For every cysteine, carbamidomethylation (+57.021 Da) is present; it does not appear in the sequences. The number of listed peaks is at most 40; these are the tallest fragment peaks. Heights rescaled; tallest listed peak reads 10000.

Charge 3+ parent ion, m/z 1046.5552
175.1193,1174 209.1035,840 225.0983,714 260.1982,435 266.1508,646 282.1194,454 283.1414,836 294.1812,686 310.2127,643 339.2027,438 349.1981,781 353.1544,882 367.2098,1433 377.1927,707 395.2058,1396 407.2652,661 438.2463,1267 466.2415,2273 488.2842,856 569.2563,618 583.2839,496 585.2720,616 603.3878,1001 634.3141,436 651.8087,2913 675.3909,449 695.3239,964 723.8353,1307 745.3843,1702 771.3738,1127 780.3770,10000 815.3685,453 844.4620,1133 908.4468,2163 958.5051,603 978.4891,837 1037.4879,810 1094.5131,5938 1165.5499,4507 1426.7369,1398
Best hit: TDSPPAPIQAPPVILTLPGQSVNPLCVDIK
How sure: low
Peaks accounted for:
* 260.20 = y2
* 844.46 = y7
* 958.51 = y8
* 1426.74 = y13
* 569.26 = b6
* 978.49 = b10

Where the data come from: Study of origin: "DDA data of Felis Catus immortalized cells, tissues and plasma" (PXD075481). Biological source: Felis catus. Experimental condition: material: brain tissue; health: healthy. Proteolysis: trypsin. Note that the data were acquired on Q Exactive HF with HCD fragmentation.